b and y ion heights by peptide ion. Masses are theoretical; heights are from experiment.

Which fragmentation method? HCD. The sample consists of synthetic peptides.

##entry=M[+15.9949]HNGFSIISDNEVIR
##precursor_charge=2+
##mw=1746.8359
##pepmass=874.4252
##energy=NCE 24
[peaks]
175.119 ... 17 [y1+]
285.102 ... 85 [b2+]
399.145 ... 28 [b3+]
456.166 ... 15 [b4+]
603.234 ... 47 [b5+]
630.357 ... 30 [y5+]
690.266 ... 11 [b6+]
745.384 ... 11 [y6+]
800.908 ... 28 [y14++]
803.350 ... 28 [b7+]
832.416 ... 66 [y7+]
916.435 ... 36 [b8+]
945.500 ... 62 [y8+]
1058.584 ... 23 [y9+]
1118.494 ... 13 [b10+]
1145.616 ... 68 [y10+]
1292.684 ... 19 [y11+]
1349.706 ... 57 [y12+]
1463.749 ... 100 [y13+]
1573.732 ... 13 [b14+]

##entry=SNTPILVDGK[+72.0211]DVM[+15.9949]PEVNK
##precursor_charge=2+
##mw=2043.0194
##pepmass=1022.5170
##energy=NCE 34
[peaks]
147.113 ... 39 [y1+]
202.082 ... 46 [b2+]
261.156 ... 30 [y2+]
303.130 ... 20 [b3+]
360.224 ... 21 [y3+]
586.320 ... 100 [y5+]
1204.588 ... 36 [y10+]
1319.615 ... 24 [y11+]
1418.683 ... 20 [y12+]

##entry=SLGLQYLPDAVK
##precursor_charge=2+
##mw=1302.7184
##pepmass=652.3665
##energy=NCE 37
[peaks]
147.113 ... 10 [y1+]
201.123 ... 43 [b2+]
246.181 ... 8 [y2+]
258.145 ... 70 [b3+]
317.218 ... 21 [y3+]
371.229 ... 5 [b4+]
432.245 ... 5 [y4+]
529.298 ... 100 [y5+]
642.382 ... 18 [y6+]
805.445 ... 18 [y7+]
933.504 ... 6 [y8+]
1046.588 ... 1 [y9+]
1103.609 ... 5 [y10+]

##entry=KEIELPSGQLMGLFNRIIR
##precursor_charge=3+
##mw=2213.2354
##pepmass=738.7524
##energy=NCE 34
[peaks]
175.119 ... 17 [y1+]
258.145 ... 8 [b2+]
288.203 ... 2 [y2+]
371.229 ... 9 [b3+]
401.287 ... 1 [y3+]
500.271 ... 6 [b4+]
560.326 ... 1 [y9++]
613.356 ... 8 [b5+]
709.408 ... 3 [y12++]
752.924 ... 5 [y13++]
801.451 ... 100 [y14++]
857.993 ... 27 [y15++]
922.514 ... 23 [y16++]
979.056 ... 31 [y17++]
1043.578 ... 19 [y18++]

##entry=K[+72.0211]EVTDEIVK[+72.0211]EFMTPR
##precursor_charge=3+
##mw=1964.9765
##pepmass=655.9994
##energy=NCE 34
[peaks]
175.119 ... 23 [y1+]
272.172 ... 40 [y2+]
330.166 ... 44 [b2+]
373.219 ... 34 [y3+]
429.234 ... 35 [b3+]
490.747 ... 6 [y7++]
504.260 ... 36 [y4+]
530.282 ... 8 [b4+]
593.814 ... 4 [b9++]
645.309 ... 14 [b5+]
651.328 ... 72 [y5+]
774.352 ... 36 [b6+]
780.371 ... 100 [y6+]
887.436 ... 30 [b7+]
980.487 ... 74 [y7+]
986.504 ... 18 [b8+]
1079.555 ... 29 [y8+]

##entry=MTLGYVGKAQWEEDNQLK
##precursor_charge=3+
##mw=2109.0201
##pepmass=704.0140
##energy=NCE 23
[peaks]
147.113 ... 3 [y1+]
233.095 ... 31 [b2+]
346.180 ... 5 [b3+]
403.201 ... 8 [b4+]
502.298 ... 2 [y4+]
525.276 ... 3 [b10++]
531.249 ... 5 [y8++]
566.264 ... 6 [b5+]
617.325 ... 3 [y5+]
665.333 ... 6 [b6+]
682.837 ... 5 [b12++]
694.844 ... 8 [y11++]
723.355 ... 35 [y12++]
746.368 ... 11 [y6+]
747.358 ... 2 [b13++]
772.889 ... 46 [y13++]
854.420 ... 34 [y14++]
875.411 ... 11 [y7+]
882.931 ... 100 [y15++]
939.473 ... 89 [y16++]
989.997 ... 22 [y17++]
1049.545 ... 5 [b10+]
1061.490 ... 8 [y8+]

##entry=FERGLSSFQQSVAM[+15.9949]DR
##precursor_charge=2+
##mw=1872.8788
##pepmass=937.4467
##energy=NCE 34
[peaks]
175.119 ... 100 [y1+]
277.118 ... 13 [b2+]
290.146 ... 14 [y2+]
433.219 ... 25 [b3+]
508.218 ... 5 [y4+]
526.762 ... 6 [b9++]
590.791 ... 5 [b10++]
603.325 ... 6 [b5+]
607.287 ... 3 [y5+]
690.357 ... 5 [b6+]
694.319 ... 3 [y6+]
777.389 ... 6 [b7+]
799.391 ... 11 [y14++]
822.377 ... 5 [y7+]
863.912 ... 6 [y15++]
924.457 ... 10 [b8+]
950.436 ... 3 [y8+]
1052.516 ... 14 [b9+]
1180.575 ... 10 [b10+]
1184.536 ... 3 [y10+]
1267.607 ... 8 [b11+]
1271.568 ... 6 [y11+]
1366.675 ... 10 [b12+]
1384.653 ... 3 [y12+]
1437.712 ... 10 [b13+]
1441.674 ... 6 [y13+]

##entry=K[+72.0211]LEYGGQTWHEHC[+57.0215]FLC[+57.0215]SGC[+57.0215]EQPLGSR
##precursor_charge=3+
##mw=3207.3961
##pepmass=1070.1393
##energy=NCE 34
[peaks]
175.119 ... 58 [y1+]
314.207 ... 91 [b2+]
319.172 ... 14 [y3+]
443.250 ... 100 [b3+]
529.309 ... 74 [y5+]
657.368 ... 21 [y6+]
1389.081 ... 16 [b22++]

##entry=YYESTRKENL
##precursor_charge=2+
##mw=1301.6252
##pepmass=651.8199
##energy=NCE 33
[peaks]
132.102 ... 1 [y1+]
246.145 ... 4 [y2+]
327.134 ... 26 [b2+]
424.235 ... 5 [y7++]
456.177 ... 4 [b3+]
488.757 ... 13 [y8++]
503.282 ... 3 [y4+]
529.251 ... 5 [b8++]
570.288 ... 32 [y9++]
586.273 ... 12 [b9++]
659.383 ... 4 [y5+]
760.431 ... 10 [y6+]
800.357 ... 4 [b6+]
847.463 ... 48 [y7+]
928.452 ... 7 [b7+]
976.506 ... 100 [y8+]
1057.495 ... 7 [b8+]
1139.569 ... 31 [y9+]